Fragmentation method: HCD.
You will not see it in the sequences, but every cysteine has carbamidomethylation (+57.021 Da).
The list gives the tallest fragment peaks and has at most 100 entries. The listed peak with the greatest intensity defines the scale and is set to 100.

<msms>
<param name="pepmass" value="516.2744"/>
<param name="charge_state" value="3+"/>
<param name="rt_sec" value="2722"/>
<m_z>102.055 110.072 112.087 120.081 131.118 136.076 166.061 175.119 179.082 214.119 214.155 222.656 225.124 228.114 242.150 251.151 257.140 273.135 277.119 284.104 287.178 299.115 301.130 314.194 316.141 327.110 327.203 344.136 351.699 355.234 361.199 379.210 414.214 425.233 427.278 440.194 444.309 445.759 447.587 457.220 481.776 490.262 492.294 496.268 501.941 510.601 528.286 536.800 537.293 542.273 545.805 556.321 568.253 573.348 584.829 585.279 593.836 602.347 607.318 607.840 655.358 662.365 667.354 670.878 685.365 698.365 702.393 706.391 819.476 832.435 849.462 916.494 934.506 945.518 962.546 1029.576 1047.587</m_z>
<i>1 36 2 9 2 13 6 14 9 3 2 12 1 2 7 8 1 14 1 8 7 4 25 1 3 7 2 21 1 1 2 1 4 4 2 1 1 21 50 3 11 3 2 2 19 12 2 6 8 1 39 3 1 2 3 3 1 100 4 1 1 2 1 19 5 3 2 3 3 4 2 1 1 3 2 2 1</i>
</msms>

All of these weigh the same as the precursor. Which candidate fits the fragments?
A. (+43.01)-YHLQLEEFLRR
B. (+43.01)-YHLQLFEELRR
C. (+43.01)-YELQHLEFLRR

Answer: B ((+43.01)-YHLQLFEELRR).

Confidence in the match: very high
Assigned peaks: 102.055 -> Imm-E, 110.072 -> Imm-H, 112.087 -> Imm-R-NH3, 120.081 -> Imm-F, 136.076 -> Imm-Y, 175.119 -> y1, 179.082 -> a1, 214.155 -> LQ-CO internal, 222.656 -> y3++, 242.150 -> LQ internal, 251.151 -> HL internal, 277.119 -> FE internal, 287.178 -> y4++, 314.194 -> y2-NH3, 316.141 -> a2, 344.136 -> b2, 351.699 -> y5++, 355.234 -> LQL internal, 379.210 -> HLQ internal, 414.214 -> b6-H2O++, 425.233 -> y6++, 427.278 -> y3-NH3, 444.309 -> y3, 447.587 -> y10+++, 457.220 -> b3, 481.776 -> y7++, 492.294 -> HLQL internal, 510.601 -> prec-NH3+++, 536.800 -> y8-H2O++, 537.293 -> y8-NH3++, 545.805 -> y8++, 556.321 -> y4-NH3, 568.253 -> b4-NH3, 573.348 -> y4, 585.279 -> b4, 593.836 -> y9-NH3++, 602.347 -> y9++, 662.365 -> y10-NH3++, 670.878 -> y10++, 685.365 -> y5-NH3, 698.365 -> b5, 702.393 -> y5, 832.435 -> y6-NH3, 849.462 -> y6, 945.518 -> y7-NH3, 962.546 -> y7